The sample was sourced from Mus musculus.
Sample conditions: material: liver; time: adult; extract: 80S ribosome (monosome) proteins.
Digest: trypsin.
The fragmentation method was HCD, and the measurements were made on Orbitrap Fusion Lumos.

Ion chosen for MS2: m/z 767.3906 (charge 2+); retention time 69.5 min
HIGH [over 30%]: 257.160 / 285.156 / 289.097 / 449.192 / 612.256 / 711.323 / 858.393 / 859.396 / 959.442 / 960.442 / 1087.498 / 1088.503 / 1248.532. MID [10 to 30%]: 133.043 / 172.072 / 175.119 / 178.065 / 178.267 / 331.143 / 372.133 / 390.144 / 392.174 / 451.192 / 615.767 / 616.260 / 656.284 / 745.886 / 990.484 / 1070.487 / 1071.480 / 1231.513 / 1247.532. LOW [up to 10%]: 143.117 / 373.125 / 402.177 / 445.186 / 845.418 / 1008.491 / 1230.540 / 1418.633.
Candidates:
* FLQEKGPSVDWGK[Carbamyl]: 0.35
* MASQRNDRIQASR via the M+1 peak: 0.15
Precursor neutral mass: 1532.767 Da
Peak assignments for the leading candidate: -